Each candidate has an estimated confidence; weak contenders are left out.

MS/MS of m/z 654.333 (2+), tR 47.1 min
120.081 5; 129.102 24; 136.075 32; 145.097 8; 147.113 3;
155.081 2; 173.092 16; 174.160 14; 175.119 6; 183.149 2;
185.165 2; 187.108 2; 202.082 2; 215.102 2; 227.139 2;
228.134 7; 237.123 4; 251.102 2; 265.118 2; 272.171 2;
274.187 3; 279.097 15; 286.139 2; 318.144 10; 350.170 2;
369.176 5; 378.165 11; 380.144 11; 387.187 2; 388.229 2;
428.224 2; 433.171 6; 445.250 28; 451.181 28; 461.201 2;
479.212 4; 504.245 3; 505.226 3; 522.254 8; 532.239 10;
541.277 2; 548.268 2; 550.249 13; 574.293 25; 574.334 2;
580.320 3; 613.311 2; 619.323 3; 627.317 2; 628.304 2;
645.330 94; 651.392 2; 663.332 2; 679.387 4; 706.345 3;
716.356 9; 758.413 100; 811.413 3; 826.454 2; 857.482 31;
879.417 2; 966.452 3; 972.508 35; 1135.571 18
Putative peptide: ATYDVIAEGNVR
ID confidence: 0.99
PTMs: none | Monoisotopic mass: 1306.6517 Da | Intensity explained: 83% | Source protein: Isocitrate dehydrogenase [NAD] subunit 1, mitochondrial (IDH1, A0A1D8PEM5) | Residues: 331-342 | Precursor neutral mass: 1306.651 Da
Assigned peaks:
120.081 5 [n/a]; 129.102 24 [n/a]; 136.075 32 [imm(Y)]; 145.097 8 [a2]; 147.113 3 [n/a];
155.081 2 [b2-18]; 173.092 16 [b2]; 174.160 14 [n/a]; 175.119 6 [y1]; 183.149 2 [n/a];
185.165 2 [n/a]; 187.108 2 [internal DV-28]; 202.082 2 [n/a]; 215.102 2 [internal DV]; 227.139 2 [n/a];
228.134 7 [n/a]; 237.123 4 [internal TY-28]; 251.102 2 [internal YD-28]; 265.118 2 [internal TY]; 272.171 2 [n/a];
274.187 3 [y2]; 279.097 15 [internal YD]; 286.139 2 [n/a]; 318.144 10 [b3-18]; 350.170 2 [n/a];
369.176 5 [n/a]; 378.165 11 [internal YDV]; 380.144 11 [internal TYD]; 387.187 2 [n/a]; 388.229 2 [y3];
428.224 2 [y4-17]; 433.171 6 [b4-18]; 445.250 28 [y4]; 451.181 28 [b4]; 461.201 2 [n/a];
479.212 4 [internal TYDV]; 504.245 3 [n/a]; 505.226 3 [n/a]; 522.254 8 [a5]; 532.239 10 [b5-18];
541.277 2 [n/a]; 548.268 2 [n/a]; 550.249 13 [b5]; 574.293 25 [y5]; 574.334 2 [n/a];
580.320 3 [n/a]; 613.311 2 [n/a]; 619.323 3 [n/a]; 627.317 2 [y6-18]; 628.304 2 [y6-17];
645.330 94 [y6]; 651.392 2 [n/a]; 663.332 2 [b6]; 679.387 4 [n/a]; 706.345 3 [n/a];
716.356 9 [b7-18]; 758.413 100 [y7]; 811.413 3 [n/a]; 826.454 2 [n/a]; 857.482 31 [y8];
879.417 2 [n/a]; 966.452 3 [n/a]; 972.508 35 [y9]; 1135.571 18 [y10]

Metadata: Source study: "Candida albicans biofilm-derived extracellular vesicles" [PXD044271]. Taxonomy: Candida albicans. The sample: strain: SC5314; material: biofilm-derived extracellular vesicles; medium: RPMI 1640 with HEPES; time: 48 h biofilm growth. Digested with trypsin. The data come from Q Exactive HF.